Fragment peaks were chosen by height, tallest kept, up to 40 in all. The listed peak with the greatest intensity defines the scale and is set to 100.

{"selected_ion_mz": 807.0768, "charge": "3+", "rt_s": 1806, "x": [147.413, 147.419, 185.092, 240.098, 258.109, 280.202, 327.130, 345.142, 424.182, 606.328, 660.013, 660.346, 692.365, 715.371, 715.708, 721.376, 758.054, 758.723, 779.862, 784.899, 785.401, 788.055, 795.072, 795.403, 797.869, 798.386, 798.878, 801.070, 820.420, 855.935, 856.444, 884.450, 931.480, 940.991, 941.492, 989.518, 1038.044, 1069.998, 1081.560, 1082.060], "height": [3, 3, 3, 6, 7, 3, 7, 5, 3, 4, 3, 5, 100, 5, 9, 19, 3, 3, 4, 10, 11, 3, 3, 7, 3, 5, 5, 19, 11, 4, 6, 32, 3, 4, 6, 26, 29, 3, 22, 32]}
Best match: EQSPPLGAAPSSALSHQGWKNTR
Certainty: 0.90
Modifications: none
Chemical formula: C104H163N33O34
Calculated monoisotopic mass: 2418.2040 Da
Precursor error: +1.9 ppm
Cleavages seen: 8 of 22
Measured neutral mass: 2418.209 Da
Stretches of unproven order: E1-Q2, P10-R23
Ions assigned: 185.092 SP internal, 240.098 b2-H2O, 258.109 b2, 327.130 b3-H2O, 345.142 b3, 424.182 b4-H2O, 692.365 y20³⁺, 721.376 y21³⁺, 784.899 y14²⁺, 785.401 y14²⁺ M+1, 801.070 prec-H2O³⁺, 820.420 y15²⁺, 855.935 y16²⁺, 856.444 y16²⁺ M+1, 884.450 y17²⁺, 940.991 y18²⁺, 941.492 y18²⁺ M+1, 989.518 y19²⁺, 1038.044 y20²⁺, 1081.560 y21²⁺, 1082.060 y21²⁺ M+1

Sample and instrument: Sample details: run type: standard. The fragmentation method was HCD. Origin: chemical peptide synthesis.